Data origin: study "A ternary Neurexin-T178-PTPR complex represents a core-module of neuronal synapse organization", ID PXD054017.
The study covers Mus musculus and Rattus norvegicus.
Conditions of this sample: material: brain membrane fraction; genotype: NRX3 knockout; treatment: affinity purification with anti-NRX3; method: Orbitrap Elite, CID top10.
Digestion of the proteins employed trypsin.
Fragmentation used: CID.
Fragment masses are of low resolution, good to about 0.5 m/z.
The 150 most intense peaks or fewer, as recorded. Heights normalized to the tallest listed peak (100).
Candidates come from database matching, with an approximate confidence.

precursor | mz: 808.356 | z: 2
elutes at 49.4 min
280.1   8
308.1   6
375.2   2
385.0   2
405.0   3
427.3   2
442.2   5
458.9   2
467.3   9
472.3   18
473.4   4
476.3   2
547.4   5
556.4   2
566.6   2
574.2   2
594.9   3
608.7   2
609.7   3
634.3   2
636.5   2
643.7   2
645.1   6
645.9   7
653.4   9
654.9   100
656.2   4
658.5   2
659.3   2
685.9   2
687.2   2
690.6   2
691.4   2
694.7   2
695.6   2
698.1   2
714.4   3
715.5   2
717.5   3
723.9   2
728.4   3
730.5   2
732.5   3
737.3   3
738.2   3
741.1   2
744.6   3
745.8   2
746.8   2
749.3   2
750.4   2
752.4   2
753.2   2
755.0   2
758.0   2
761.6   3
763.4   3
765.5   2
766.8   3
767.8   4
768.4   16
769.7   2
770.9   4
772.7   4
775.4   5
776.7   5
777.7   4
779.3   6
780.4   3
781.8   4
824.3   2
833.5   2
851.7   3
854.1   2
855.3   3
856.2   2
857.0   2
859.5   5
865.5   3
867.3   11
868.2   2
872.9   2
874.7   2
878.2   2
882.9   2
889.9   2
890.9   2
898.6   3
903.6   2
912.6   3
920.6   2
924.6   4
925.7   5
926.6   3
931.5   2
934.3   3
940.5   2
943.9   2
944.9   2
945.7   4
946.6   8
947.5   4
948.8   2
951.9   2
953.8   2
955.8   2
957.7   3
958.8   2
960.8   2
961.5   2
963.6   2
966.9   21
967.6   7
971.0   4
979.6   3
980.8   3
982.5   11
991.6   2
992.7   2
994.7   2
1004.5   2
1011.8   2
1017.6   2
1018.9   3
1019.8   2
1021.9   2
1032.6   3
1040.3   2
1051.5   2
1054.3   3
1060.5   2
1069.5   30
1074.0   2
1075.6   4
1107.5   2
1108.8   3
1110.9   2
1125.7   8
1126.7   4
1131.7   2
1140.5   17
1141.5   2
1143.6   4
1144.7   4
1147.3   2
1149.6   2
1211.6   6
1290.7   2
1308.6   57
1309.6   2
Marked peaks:
467.3 → y_3 +YER
653.4 → y_5 +SV
768.4 → y_6 +N[Deamidated]
867.3 → y_7 +V
982.5 → y_8 +D
1069.5 → y_9 +S
1140.5 → y_10 +A
1211.6 → y_11 +A
1308.6 → y_12 +P
654.9 → y_12++
308.1 → b_2 +C[Carbamidomethyl]F
547.4 → b_5 +PAA
749.3 → b_7 +SD
1149.6 → b_11
1051.5 → y_9-H2O
280.1 → a_2
868.2 → y_7 isotope
1141.5 → y_10 isotope
1309.6 → y_12 isotope
Likeliest peptide: C[Carbamidomethyl]FPAASDVN[Deamidated]SVYER
Conf.: 0.99
Elemental formula: C69H102N18O25S
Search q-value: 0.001
Neutral mass: 1614.697 Da
Order not fixed by the main ion series: C1-F2, S10-V11, Y12-R14